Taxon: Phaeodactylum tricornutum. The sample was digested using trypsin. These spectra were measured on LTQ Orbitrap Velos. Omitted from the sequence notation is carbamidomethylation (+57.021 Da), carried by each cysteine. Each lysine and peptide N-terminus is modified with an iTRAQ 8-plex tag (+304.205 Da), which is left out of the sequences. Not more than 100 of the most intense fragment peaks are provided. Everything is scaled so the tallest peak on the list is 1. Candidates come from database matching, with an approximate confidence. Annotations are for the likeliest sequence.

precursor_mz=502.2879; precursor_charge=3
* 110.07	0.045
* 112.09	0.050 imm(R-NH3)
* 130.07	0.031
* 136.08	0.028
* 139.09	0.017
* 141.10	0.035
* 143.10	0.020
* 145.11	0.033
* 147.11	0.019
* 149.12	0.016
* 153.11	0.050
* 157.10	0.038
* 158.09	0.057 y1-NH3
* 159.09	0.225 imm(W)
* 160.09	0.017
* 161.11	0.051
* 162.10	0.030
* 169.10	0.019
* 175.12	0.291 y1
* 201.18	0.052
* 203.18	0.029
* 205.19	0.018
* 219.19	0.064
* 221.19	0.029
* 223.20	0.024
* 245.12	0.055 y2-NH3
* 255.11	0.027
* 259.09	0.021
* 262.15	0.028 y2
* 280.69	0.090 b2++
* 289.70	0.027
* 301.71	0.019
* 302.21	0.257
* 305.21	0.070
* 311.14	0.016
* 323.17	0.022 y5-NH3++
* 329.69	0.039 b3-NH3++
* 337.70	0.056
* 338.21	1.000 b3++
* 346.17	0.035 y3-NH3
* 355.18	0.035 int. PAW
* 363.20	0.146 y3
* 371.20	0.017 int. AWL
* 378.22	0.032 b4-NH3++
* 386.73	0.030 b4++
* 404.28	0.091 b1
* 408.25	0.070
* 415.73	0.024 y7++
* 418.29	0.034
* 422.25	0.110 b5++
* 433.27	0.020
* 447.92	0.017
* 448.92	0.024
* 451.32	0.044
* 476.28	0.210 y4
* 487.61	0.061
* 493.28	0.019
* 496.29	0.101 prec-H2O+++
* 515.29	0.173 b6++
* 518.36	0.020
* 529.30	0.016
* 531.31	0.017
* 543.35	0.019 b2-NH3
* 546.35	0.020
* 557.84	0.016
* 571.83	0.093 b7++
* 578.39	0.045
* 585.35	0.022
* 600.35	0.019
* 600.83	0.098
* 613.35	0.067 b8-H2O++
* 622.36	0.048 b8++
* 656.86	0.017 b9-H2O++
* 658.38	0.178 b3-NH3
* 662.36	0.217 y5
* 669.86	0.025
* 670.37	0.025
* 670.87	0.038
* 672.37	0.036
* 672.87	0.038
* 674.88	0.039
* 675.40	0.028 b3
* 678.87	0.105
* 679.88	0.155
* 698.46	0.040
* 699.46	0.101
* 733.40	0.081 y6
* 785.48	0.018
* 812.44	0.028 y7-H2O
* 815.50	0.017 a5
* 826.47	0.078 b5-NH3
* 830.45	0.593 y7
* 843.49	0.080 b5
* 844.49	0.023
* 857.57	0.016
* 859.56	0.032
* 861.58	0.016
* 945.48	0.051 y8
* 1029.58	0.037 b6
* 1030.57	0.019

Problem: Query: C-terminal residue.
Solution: It is arginine (R).

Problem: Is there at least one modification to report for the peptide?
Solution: None to report.

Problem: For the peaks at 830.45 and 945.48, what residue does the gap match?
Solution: The gap equals 115.03 and corresponds to aspartate (D), which has a residue mass of 115.03.

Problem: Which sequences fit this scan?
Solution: VRDPAWLTSR (confidence 99%)

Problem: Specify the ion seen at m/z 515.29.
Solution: m/z 515.29 represents b6++, namely the first 6 residues (VRDPAW), charge 2+.

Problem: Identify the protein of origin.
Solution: TGS domain-containing protein (PTTT1_LOCUS45066, A0A8J9X7U3), residues 87 to 96.

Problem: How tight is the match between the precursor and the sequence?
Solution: The theoretical value, m/z 502.2894, yields a relative error of -3.0 ppm.